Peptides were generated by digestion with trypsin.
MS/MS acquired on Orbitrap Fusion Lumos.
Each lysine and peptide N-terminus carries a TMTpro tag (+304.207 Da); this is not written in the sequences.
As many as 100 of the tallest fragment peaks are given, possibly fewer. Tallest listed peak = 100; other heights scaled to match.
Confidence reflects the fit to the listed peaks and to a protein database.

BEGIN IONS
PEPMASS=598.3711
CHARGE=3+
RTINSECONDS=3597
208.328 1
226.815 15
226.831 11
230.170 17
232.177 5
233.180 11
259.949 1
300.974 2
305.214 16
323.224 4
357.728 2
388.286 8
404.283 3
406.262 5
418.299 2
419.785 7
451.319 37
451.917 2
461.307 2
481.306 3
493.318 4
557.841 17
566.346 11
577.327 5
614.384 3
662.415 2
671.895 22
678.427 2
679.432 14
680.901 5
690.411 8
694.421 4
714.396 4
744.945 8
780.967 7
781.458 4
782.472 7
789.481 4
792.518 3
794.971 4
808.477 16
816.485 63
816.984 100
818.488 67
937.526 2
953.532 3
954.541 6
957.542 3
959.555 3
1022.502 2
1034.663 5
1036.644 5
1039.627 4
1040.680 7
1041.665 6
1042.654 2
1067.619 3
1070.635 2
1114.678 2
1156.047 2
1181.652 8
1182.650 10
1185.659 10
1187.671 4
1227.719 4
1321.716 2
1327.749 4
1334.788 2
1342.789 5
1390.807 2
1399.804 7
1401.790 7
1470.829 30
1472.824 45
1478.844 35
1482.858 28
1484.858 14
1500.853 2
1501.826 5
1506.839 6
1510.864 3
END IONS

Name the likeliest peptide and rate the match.
TKFELDK
P(correct): 0.99

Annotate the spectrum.
451.319	y1
671.895	b6++
557.841	b4++
808.477	y4
305.214	whole tag
679.432	y3
566.346	y2
419.785	b2++
406.262	b1
1342.789	b6
493.318	b3++
694.421	y6++
614.384	b5++
1114.678	b4
937.526	y5-H2O

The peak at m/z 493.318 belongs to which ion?
You are looking at b3++ at m/z 493.318, which corresponds to the first 3 residues (TKF), charge 2+.

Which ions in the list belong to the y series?
y1, y2, y3, y4 and y6.